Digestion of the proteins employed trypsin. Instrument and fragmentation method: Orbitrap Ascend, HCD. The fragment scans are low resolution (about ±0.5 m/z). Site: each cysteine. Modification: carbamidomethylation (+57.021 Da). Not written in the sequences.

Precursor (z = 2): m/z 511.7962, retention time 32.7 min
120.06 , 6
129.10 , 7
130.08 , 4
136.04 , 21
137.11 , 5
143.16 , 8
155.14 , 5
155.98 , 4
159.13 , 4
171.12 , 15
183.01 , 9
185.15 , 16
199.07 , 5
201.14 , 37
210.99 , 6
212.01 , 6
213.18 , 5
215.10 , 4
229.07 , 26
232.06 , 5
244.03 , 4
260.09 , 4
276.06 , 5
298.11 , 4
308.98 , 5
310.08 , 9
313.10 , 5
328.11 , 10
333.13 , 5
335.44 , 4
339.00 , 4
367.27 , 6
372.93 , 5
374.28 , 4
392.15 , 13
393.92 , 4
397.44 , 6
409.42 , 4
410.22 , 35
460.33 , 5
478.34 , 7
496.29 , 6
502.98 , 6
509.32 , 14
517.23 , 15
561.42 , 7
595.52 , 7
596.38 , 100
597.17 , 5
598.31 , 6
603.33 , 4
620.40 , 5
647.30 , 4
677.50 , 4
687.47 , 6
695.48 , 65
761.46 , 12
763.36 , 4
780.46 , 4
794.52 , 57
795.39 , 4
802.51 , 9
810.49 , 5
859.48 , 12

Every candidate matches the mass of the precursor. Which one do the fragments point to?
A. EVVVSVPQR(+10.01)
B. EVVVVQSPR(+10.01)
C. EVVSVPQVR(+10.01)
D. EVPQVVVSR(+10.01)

A
Matched ions (b and y): 10 for A, 7 for B, 7 for C and 4 for D.

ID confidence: 99%
Peak annotations: y5 (596.38), y6 (695.48), y7 (794.52), a2 (201.14), y3 (410.22), b2 (229.07), y1 (185.15), y4 (509.32), y3-H2O (392.15), b3 (328.11), b3-H2O (310.08), b5-H2O (496.29), a8 (810.49), y2 (313.10), y6-H2O (677.50), y7 M+1 (795.39)